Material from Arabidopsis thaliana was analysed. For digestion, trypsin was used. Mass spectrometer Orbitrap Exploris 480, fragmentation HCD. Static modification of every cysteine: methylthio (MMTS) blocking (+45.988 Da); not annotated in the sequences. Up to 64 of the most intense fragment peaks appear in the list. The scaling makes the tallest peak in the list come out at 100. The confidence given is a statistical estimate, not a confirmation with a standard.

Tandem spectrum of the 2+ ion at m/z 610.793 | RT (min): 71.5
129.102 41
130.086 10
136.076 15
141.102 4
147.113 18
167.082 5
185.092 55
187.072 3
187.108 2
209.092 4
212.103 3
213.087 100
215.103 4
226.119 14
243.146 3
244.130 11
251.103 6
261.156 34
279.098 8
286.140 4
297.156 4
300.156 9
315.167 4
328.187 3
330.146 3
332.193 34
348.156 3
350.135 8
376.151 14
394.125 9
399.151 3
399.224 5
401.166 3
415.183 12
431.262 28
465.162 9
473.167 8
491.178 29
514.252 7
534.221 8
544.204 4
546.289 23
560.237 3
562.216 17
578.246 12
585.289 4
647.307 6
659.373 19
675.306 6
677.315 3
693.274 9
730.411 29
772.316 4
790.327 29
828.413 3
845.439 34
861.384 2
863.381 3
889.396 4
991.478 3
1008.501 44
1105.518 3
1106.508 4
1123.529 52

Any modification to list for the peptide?
None to report.

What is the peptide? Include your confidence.
PDYDALDVANK (0.99)

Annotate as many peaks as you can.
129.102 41 y1-H2O
130.086 10 y1-NH3
136.076 15 imm(Y)
141.102 4 none
147.113 18 y1
167.082 5 none
185.092 55 a2
187.072 3 int DA
187.108 2 int DV-CO
209.092 4 none
212.103 3 none
213.087 100 b2
215.103 4 int DV
226.119 14 none
243.146 3 y2-H2O
244.130 11 y2-NH3
251.103 6 int DY-CO
261.156 34 y2
279.098 8 int DY
286.140 4 int DVA
297.156 4 none
300.156 9 int DAL
315.167 4 y3-NH3
328.187 3 int LDV
330.146 3 none
332.193 34 y3
348.156 3 a3
350.135 8 int YDA
376.151 14 b3
394.125 9 int DYD
399.151 3 none
399.224 5 int ALDV
401.166 3 none
415.183 12 int DALD
431.262 28 y4
465.162 9 int DYDA
473.167 8 b4-H2O
491.178 29 b4
514.252 7 none
534.221 8 a5
544.204 4 b5-H2O
546.289 23 y5
560.237 3 none
562.216 17 b5
578.246 12 none
585.289 4 none
647.307 6 a6
659.373 19 y6
675.306 6 b6
677.315 3 none
693.274 9 none
730.411 29 y7
772.316 4 b7-H2O
790.327 29 b7
828.413 3 y8-NH3
845.439 34 y8
861.384 2 none
863.381 3 none
889.396 4 b8
991.478 3 y9-NH3
1008.501 44 y9
1105.518 3 y10-H2O
1106.508 4 y10-NH3
1123.529 52 y10

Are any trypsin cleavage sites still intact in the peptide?
Zero.

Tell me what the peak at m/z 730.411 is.
Identity of m/z 730.411: y7 - the last 7 residues (ALDVANK), charge 1+.

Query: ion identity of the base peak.
The peak at m/z 213.087 is assigned to b2, which represents the first 2 residues (PD), charge 1+.

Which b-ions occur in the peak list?
b2, b3, b4, b5, b6, b7 and b8.